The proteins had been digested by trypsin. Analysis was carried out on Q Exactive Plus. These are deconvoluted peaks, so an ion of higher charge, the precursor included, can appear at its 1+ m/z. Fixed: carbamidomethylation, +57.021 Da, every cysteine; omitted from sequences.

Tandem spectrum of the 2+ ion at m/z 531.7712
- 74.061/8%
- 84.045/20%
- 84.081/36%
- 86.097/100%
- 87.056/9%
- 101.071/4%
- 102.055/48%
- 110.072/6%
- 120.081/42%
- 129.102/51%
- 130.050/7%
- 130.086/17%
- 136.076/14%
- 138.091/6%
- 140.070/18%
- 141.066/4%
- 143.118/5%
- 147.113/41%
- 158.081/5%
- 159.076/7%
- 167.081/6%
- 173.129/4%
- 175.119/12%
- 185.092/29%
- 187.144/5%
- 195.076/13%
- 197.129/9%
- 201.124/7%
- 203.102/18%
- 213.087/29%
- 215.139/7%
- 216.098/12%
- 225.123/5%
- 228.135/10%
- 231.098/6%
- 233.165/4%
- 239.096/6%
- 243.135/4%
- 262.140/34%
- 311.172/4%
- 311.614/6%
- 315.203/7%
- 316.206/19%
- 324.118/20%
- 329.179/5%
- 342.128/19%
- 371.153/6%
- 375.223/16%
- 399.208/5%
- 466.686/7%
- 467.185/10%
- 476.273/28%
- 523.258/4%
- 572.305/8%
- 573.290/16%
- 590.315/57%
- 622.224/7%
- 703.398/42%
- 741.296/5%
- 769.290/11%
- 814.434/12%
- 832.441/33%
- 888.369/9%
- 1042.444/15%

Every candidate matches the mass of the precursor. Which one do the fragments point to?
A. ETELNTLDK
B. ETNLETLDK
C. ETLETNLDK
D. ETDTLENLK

A, sequence ETELNTLDK. b and y ions matched: 8 for A, 6 for B, 6 for C and 3 for D.

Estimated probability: 99%
Peak identities: y1 (147.113) | y2 (262.140) | y3 (375.223) | y4 (476.273) | y5 (590.315) | y6 (703.398) | y7 (832.441) | b2 (231.098) | y1-H2O (129.102) | y1-NH3 (130.086) | y5-H2O (572.305) | y5-NH3 (573.290) | y7-H2O (814.434) | b2-H2O (213.087) | b3-H2O (342.128) | a1 (102.055) | a2 (203.102) | prec-NH3(2+) (523.258) | internal TL-CO (187.144) | internal TL-H2O (197.129) | internal TL (215.139) | internal NT (216.098) | internal EL-H2O (225.123) | internal LN (228.135) | internal EL (243.135) | internal LNT-H2O (311.172) | internal LNT (329.179) | imm(T) (74.061) | imm(E-H2O) (84.045) | imm(K-NH3) (84.081) | imm(L/I) (86.097) | imm(N) (87.056)